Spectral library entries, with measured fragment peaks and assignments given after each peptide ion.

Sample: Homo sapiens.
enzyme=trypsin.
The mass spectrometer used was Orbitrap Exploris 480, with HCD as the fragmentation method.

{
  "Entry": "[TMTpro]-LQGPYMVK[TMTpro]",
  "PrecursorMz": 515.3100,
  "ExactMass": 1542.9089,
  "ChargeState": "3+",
  "mass_to_charge": [110.071,112.087,115.087,116.071,120.081,136.076,146.064,155.082,158.093,159.092,169.097,169.134,175.119,197.129,203.121,226.669,230.170,232.141,233.129,233.181,235.118,261.123,273.683,278.662,302.193,305.215,323.225,348.257,362.237,376.252,385.710,388.288,390.303,406.261,418.298,419.257,433.309,434.257,436.255,451.320,461.304,468.828,479.303,492.287,505.330,522.357,524.661,534.829,546.357,548.827,550.388,586.351,603.379,603.862,604.344,622.357,633.354,681.430,691.376,709.388,710.496,782.529,835.499,863.493],
  "h": [100,7,8,5,35,66,5,11,5,14,5,14,24,6,8,7,28,7,18,11,4,4,7,6,4,51,24,6,5,8,13,21,15,5,44,6,5,6,21,75,6,9,5,16,7,5,4,14,27,15,37,8,75,5,5,6,7,6,12,11,4,5,14,15],
  "ion": ["","","","","","Imm-Y","","","","","","","","","","","","","","","","","","","","intact tag","","","","","","","a1","","b1","","y1-H2O","","","y1","","","","","","","","","b2","","y2","b3-NH3","b3","","","","","y3","","","","","a5","b5"]
}
Probability: 99%